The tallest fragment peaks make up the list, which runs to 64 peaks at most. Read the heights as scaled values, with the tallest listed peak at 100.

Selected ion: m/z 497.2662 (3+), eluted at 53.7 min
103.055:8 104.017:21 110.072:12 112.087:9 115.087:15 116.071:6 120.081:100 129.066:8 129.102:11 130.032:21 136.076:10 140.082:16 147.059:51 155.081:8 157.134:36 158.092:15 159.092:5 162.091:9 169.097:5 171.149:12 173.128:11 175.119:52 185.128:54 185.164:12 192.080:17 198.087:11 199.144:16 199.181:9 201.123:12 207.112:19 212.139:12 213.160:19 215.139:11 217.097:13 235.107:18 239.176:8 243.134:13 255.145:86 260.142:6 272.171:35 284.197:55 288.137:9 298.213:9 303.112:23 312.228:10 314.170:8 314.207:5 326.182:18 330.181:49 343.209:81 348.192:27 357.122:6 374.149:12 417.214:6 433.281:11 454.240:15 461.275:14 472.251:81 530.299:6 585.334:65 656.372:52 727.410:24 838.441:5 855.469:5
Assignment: FSLLC[Propionamide]QAALEAPR - fairly high
PTMs: propionamide on C5
Precursor mass error: +0.6 ppm
Residues whose order the peaks leave open: F1-S2
Peaks accounted for: 112.087 immonium R-NH3, 120.081 immonium F, 157.134 internal AL-CO, 158.092 y1-NH3, 169.097 internal AP, 173.128 internal SL-CO, 175.119 y1, 185.128 internal AL, 201.123 internal SL, 207.112 a2, 215.139 internal LE-CO, 217.097 b2-H2O, 235.107 b2, 243.134 internal LE, 255.145 y2-NH3, 260.142 internal LC[Propionamide]-CO, 272.171 y2, 288.137 internal LC[Propionamide], 303.112 internal C[Propionamide]Q, 314.170 internal ALE, 314.207 internal SLL, 326.182 y3-NH3, 330.181 b3-H2O, 343.209 y3, 348.192 b3, 374.149 internal C[Propionamide]QA, 433.281 a4, 454.240 y4-H2O, 461.275 b4, 472.251 y4, 585.334 y5, 656.372 y6, 727.410 y7, 838.441 y8-NH3, 855.469 y8

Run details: Proteins were proteolysed with trypsin. Fragmentation technique: HCD.